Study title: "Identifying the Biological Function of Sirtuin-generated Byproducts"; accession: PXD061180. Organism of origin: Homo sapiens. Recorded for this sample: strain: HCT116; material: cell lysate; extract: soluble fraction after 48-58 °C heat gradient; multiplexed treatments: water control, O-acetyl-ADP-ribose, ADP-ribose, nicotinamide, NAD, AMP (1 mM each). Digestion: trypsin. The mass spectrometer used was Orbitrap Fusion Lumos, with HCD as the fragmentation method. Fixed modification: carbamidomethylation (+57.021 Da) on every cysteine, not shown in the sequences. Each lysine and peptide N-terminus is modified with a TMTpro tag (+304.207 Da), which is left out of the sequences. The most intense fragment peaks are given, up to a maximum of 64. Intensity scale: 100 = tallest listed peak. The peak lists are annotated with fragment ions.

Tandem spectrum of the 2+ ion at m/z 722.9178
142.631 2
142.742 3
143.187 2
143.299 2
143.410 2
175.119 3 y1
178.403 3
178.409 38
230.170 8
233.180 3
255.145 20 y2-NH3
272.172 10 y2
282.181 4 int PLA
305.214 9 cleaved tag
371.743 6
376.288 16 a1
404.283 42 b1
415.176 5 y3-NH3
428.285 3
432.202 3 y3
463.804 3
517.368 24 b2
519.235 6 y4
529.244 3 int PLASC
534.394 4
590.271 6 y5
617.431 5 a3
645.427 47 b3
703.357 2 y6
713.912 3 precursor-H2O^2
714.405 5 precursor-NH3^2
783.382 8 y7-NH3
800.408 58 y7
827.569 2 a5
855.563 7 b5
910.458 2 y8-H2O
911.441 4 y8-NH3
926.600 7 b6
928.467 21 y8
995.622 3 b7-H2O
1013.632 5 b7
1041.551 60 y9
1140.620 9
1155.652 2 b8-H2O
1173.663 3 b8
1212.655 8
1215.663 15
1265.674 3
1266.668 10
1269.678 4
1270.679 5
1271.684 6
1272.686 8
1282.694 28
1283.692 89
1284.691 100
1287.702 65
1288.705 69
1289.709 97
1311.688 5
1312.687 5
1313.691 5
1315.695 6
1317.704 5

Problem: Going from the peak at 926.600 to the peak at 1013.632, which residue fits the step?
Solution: The observed gap, 87.032, agrees with the residue mass of serine (S), 87.032.

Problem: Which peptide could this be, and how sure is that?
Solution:
* VLQPLASCPR - confident

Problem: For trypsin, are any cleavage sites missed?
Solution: Missed cleavages: none.

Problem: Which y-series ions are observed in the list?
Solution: y1, y2, y3, y4, y5, y6, y7, y8 and y9.